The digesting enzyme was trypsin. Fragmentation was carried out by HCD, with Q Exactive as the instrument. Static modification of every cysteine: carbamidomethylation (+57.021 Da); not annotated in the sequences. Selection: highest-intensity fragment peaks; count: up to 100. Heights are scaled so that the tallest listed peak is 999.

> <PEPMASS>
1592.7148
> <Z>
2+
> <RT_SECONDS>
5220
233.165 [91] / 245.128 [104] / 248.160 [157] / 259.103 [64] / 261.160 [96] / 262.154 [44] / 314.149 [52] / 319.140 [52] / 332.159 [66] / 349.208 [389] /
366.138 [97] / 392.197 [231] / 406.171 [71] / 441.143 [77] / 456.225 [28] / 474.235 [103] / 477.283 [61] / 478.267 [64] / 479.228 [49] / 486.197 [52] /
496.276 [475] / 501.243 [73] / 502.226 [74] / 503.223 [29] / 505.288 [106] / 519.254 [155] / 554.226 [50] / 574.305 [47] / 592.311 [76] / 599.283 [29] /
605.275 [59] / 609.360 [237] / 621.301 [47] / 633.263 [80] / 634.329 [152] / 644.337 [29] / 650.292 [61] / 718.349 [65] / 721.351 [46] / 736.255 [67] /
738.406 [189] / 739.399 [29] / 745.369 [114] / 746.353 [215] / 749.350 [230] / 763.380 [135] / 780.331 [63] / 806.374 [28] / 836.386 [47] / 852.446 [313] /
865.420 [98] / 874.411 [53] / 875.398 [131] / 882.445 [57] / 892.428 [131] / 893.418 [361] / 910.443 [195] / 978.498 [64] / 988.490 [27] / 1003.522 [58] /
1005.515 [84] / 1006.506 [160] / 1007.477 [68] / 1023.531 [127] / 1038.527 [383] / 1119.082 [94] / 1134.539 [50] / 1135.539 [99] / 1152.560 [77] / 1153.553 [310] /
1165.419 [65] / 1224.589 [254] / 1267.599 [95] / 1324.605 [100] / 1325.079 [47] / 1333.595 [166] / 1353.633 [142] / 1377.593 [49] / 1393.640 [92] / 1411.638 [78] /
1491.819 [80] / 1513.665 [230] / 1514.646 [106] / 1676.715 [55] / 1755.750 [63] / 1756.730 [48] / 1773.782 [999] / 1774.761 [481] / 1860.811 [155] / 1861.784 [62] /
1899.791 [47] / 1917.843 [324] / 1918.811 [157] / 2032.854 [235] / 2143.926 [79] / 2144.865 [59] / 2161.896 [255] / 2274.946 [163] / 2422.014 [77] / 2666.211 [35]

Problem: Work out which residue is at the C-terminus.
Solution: Lysine, symbol K.

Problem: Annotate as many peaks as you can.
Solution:
y2 +TK 248.160
y3 +T 349.208
y4 +F 496.276
y5 +L 609.360
y6 +E 738.406
y7 +N 852.446
y8 +W 1038.527
y9 +D 1153.553
y10 +A 1224.589
y11 +E 1353.633
y12 +C 1513.665
y13 +Y 1676.715
y14 +P 1773.782
y15 +S 1860.811
y16 +G 1917.843
y17 +D 2032.854
y18 +E 2161.896
y22 2+ 1333.595
b2 +LF 261.160
b5 +GNS 519.254
b7 +PF 763.380
b8 +F 910.443
b9 +L 1023.531
b10 +E 1152.560
b11 +D 1267.599
b12 +G 1324.605
b13 +S 1411.638
y4-H2O 478.267
y14-H2O 1755.750
y14-NH3 1756.730
y18-NH3 2144.865
y22-NH3 2+ 1325.079
b5-H2O 501.243
b5-NH3 502.226
b6-NH3 599.283
b7-H2O 745.369
b7-NH3 746.353
b8-H2O 892.428
b8-NH3 893.418
b9-H2O 1005.515
b9-NH3 1006.506
b10-NH3 1135.539
b13-H2O 1393.640
a2 233.165
a8 882.445
internal PF 245.128
internal GNS 259.103
internal SPF-H2O 314.149
internal FGN 319.140
internal SPF 332.159
internal PFF 392.197
internal FGNS 406.171
internal SPFF 479.228
internal PYCEAD 736.255
internal PFFLED 749.350

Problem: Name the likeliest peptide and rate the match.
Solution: LFGNSPFFLEDGSPYCEADWNELFTTK (99%)